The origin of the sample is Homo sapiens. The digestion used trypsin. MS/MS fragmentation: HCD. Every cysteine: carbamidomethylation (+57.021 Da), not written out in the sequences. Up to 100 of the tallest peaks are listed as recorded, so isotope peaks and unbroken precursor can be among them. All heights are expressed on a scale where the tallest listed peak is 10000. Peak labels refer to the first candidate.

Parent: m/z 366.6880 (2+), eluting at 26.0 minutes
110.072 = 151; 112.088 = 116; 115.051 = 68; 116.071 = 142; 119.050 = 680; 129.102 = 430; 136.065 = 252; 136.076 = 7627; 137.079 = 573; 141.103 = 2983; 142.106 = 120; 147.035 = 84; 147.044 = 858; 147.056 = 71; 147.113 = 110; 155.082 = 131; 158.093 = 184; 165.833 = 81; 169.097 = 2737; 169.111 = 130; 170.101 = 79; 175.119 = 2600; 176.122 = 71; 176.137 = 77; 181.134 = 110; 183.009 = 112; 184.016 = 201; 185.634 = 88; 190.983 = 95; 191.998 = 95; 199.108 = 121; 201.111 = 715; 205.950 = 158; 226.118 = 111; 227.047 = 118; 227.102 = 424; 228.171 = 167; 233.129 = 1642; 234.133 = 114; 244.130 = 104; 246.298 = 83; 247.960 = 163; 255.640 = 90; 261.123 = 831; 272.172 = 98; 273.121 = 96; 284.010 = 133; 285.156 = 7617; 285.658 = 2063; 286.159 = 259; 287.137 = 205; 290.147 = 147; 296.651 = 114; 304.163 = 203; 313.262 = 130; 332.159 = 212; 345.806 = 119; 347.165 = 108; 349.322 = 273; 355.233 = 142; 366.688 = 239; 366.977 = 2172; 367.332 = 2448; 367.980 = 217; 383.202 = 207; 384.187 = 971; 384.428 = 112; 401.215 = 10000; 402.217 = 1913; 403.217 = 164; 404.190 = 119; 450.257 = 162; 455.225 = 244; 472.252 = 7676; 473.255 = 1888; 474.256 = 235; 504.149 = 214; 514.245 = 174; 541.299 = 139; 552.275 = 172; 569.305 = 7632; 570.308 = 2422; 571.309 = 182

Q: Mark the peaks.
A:
112.088 → imm R-17
136.076 → imm Y
137.079 → imm Y 13C
141.103 → int PA-28
142.106 → int PA-28 13C
158.093 → y1-17
169.097 → int PA
170.101 → int PA 13C
175.119 → y1
176.122 → y1 13C
199.108 → int PE-28
227.102 → int PE
233.129 → a2
234.133 → a2 13C
261.123 → b2
285.156 → y5^2
285.658 → y5^2 13C
286.159 → y5^2 13C2
287.137 → y2-17
304.163 → y2
332.159 → b3
366.688 → prec^2
383.202 → y3-18
384.187 → y3-17
401.215 → y3
402.217 → y3 13C
403.217 → y3 13C2
455.225 → y4-17
472.252 → y4
473.255 → y4 13C
474.256 → y4 13C2
552.275 → y5-17
569.305 → y5
570.308 → y5 13C
571.309 → y5 13C2

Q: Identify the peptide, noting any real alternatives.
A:
  YPAPER (98%)

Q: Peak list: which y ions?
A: y1, y2, y3, y4 and y5.

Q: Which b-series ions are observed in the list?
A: b2 and b3.